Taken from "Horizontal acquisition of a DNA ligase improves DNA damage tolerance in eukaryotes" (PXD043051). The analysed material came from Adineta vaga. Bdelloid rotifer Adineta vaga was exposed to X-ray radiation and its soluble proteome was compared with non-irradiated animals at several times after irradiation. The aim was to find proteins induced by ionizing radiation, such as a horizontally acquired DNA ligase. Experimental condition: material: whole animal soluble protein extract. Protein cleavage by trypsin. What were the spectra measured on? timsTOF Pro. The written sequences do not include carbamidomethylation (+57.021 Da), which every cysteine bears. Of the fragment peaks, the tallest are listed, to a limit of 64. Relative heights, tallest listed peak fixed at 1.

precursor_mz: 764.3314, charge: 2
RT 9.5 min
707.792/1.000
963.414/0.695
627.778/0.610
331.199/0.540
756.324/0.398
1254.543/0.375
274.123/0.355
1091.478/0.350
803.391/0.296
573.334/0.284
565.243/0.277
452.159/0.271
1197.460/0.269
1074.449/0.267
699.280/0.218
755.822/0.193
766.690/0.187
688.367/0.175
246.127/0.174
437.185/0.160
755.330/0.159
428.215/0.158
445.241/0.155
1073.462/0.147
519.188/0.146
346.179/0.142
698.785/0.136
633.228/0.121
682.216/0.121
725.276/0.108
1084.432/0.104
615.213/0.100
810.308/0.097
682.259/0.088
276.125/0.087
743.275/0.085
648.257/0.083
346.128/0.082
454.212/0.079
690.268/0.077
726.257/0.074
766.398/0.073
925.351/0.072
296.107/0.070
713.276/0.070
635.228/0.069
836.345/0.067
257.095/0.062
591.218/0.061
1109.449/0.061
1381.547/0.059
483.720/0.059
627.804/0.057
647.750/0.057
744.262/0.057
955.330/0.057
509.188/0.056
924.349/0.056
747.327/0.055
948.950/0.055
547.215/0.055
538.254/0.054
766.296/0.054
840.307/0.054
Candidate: ICYQCDDKNPSK [0.99]
Chemical formula: C62H98N18O23S2
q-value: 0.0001
Order taken from the database: P10-S11
Peak annotations: 331.199 y3 +PSK | 445.241 y4 +N | 573.334 y5 +K | 688.367 y6 +D | 803.391 y7 +D | 963.414 y8 +C | 1091.478 y9 +Q | 1254.543 y10 +Y | 627.778 y10(2+) | 707.792 y11(2+) +C | 274.123 b2 +IC | 437.185 b3 +Y | 565.243 b4 +Q | 725.276 b5 +C | 840.307 b6 +D | 955.330 b7 +D | 1197.460 b9 +KN | 1381.547 b11 +PS | 428.215 y4-NH3 | 1073.462 y9-H2O | 1074.449 y9-NH3 | 698.785 y11-H2O(2+) | 699.280 y11-NH3(2+) | 246.127 a2 | 755.330 precursor-H2O(2+) | 755.822 precursor-NH3(2+) | 452.159 CYQ internal | 519.188 CDDK internal